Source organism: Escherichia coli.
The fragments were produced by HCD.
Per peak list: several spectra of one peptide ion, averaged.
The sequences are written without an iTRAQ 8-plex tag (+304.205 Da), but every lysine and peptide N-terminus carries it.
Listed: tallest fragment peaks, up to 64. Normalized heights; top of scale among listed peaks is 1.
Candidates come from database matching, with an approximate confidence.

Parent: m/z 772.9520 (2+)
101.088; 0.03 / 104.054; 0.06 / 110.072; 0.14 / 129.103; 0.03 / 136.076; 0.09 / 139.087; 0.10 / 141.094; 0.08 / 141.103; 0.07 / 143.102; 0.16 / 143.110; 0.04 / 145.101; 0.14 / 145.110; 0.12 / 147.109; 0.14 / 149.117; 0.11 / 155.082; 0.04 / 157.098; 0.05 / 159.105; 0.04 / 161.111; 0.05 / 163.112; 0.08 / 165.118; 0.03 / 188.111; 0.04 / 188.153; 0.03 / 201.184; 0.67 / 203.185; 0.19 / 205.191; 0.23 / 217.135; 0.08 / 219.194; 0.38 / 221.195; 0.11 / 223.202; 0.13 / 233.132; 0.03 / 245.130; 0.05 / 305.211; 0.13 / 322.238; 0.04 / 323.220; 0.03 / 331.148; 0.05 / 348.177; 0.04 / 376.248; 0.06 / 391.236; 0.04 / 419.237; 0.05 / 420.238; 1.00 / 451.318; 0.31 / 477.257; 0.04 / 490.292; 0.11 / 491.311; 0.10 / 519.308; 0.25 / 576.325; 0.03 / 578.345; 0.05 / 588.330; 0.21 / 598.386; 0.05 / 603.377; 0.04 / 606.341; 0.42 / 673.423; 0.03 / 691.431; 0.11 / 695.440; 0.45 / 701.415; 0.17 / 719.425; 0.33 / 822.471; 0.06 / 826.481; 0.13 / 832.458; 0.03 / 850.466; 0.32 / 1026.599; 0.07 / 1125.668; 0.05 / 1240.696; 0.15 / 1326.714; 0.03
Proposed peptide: DVSIMPFK (firm)
Modified residues: only the fixed ones; Molecular formula: C57[13C]14H117N15[15N]2O18S; Matched intensity: 52%
What each peak is:
104.05: Imm-M
217.14: int. IM-CO
245.13: int. IM
305.21: intact tag
420.24: b1
451.32: y1
491.31: a2
519.31: b2
578.35: a3
588.33: b3-H2O
598.39: y2
606.34: b3
691.43: a4
695.44: y3
701.42: b4-H2O
719.43: b4
822.47: a5
826.48: y4
832.46: b5-H2O
850.47: b5
1026.60: y6
1125.67: y7